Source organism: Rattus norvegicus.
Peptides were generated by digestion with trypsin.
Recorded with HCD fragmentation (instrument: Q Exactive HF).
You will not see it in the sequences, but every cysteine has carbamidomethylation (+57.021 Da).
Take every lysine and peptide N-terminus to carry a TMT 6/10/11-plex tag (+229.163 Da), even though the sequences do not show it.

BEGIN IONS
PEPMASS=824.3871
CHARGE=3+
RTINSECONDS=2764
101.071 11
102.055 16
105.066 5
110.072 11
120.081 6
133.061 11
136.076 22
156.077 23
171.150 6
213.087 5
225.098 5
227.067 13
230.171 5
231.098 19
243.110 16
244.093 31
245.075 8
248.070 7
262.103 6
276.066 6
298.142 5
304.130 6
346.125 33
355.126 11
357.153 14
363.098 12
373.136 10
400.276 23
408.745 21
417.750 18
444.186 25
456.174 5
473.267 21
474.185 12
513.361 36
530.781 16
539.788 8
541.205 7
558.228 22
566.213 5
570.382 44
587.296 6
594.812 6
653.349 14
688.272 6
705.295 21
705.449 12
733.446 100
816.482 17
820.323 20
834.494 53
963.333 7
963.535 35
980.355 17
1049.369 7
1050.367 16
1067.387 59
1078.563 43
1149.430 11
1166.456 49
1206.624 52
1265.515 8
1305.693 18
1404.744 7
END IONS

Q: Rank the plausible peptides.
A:
#1 GILGYTEDQVVSCDFNSNSH, probability 0.99

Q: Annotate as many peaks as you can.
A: 156.077 y1; 243.110 y2; 357.153 y3; 444.186 y4; 558.228 y5; 705.295 y6; 820.323 y7; 980.355 y8; 1067.387 y9; 1166.456 y10; 1265.515 y11; 400.276 b2; 513.361 b3; 570.382 b4; 733.446 b5; 834.494 b6; 963.535 b7; 1078.563 b8; 1206.624 b9; 1305.693 b10; 225.098 y2-H2O; 541.205 y5-NH3; 688.272 y6-NH3; 963.333 y8-NH3; 1049.369 y9-H2O; 1050.367 y9-NH3; 1149.430 y10-NH3; 816.482 b6-H2O; 705.449 a5; 213.087 internal-TE-H2O; 231.098 internal-TE; 244.093 internal-DQ; 248.070 internal-SC; 276.066 internal-CD; 346.125 internal-TED; 355.126 internal-EDQ-H2O; 363.098 internal-SCD; 373.136 internal-EDQ; 474.185 internal-TEDQ; 101.071 imm Q; 102.055 imm E; 110.072 imm H; 120.081 imm F; 136.076 imm Y; 230.171 cleaved tag